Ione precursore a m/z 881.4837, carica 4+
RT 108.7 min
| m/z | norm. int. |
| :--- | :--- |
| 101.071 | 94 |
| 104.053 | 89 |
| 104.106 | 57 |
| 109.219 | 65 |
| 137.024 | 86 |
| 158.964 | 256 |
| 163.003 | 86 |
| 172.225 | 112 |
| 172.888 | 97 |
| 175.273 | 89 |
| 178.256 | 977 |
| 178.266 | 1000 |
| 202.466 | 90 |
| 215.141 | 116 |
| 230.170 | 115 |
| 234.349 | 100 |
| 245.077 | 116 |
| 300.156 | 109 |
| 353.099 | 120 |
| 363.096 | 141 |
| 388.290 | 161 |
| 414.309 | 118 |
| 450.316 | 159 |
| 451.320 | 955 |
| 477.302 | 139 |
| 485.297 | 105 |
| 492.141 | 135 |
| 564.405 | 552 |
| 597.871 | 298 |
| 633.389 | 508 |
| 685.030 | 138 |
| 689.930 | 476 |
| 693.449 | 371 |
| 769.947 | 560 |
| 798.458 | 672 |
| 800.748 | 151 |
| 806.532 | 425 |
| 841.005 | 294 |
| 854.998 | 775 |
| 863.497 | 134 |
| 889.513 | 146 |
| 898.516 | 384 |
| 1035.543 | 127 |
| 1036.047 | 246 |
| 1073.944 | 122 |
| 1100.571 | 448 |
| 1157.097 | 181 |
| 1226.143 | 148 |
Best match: (+304.21)-TK(+304.21)DLQAIC(+57.02)GLSC(+57.02)DELSSMVLELK(+304.21) (0.99)
Calculated mass: 3521.8965 Da | Precursor mass error: +2.6 ppm | Matched intensity: 59% | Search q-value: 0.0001 | From protein: Thrombospondin-1 (Thbs1, P35441) | Protein positions: 263-285
Fragment annotation: y1 (451.320), b10^2 (854.998), b9^2 (798.458), b8^2 (769.947), y2 (564.405), b6^2 (633.389), b7^2 (689.930), b14^2 (1100.571), y4 (806.532), b11^2 (898.516), y3 (693.449), b5^2 (597.871), b13^2 (1036.047), b11-18^2 (889.513), int. SC(+57.02)D (363.096), b3^2 (477.302), int. SC(+57.02)DE (492.141), int. DE (245.077), immonium Q (101.071), immonium M (104.053)

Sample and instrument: Species: Mus musculus. Sample conditions: material: heart. Protease used: trypsin. The fragmentation method was HCD, and the measurements were made on Orbitrap Fusion Lumos.